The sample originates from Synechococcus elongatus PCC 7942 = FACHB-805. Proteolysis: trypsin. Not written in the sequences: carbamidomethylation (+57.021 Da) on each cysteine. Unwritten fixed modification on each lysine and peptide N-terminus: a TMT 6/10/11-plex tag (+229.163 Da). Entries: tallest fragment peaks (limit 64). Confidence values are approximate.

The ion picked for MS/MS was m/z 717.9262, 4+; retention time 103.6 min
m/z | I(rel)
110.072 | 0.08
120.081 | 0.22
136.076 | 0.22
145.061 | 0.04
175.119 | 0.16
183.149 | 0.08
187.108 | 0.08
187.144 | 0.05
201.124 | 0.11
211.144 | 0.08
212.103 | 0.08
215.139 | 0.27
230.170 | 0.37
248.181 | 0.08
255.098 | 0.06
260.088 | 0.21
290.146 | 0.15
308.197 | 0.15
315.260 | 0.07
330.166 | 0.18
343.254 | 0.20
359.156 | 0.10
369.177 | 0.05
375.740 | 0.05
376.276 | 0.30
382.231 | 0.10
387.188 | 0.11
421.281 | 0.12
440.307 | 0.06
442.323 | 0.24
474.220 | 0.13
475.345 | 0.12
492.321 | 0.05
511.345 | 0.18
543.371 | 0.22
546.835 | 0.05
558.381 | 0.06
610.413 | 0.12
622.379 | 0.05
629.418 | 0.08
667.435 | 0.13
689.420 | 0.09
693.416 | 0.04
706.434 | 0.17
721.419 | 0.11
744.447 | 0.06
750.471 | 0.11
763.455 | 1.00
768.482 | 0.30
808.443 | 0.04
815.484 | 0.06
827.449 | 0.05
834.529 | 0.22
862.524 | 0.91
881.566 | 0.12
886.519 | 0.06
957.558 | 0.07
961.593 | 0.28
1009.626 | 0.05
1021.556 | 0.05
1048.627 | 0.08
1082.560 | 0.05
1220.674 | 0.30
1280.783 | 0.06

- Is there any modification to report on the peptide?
  Yes, the peptide carries oxidation on M22.

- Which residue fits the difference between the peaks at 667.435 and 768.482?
  The residue mass of threonine (T) is 101.048, which matches the gap of 101.047.

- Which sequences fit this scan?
  PIAVGTIQTLGFPPIIAAADAM[+15.9949]VK [0.98]

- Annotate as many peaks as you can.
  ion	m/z
y1	376.28
y2	475.35
y3	622.38
y4	693.42
y5	808.44
y8	1021.56
y12²⁺	721.42
b2	440.31
b3	511.35
b4	610.41
b5	667.44
b6	768.48
b7	881.57
b8	1009.63
b11	1280.78
y3-CH4SO	558.38
y4-CH4SO	629.42
y5-CH4SO	744.45
y6-CH4SO	815.48
y7-CH4SO	886.52
y8-CH4SO	957.56
y12-CH4SO²⁺	689.42
b6-H2O	750.47
int. PPI	308.20
int. PPII	421.28
int. PPIIA	492.32
F immonium	120.08
cleaved tag	230.17

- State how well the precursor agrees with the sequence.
  Error in ppm: +5.5 (calculated m/z 717.9223).

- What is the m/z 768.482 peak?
  m/z 768.482 represents b6, namely the first 6 residues (PIAVGT), charge 1+.

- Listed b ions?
  b2, b3, b4, b5, b6, b7, b8 and b11.

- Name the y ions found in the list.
  y1, y2, y3, y4, y5, y8 and y12.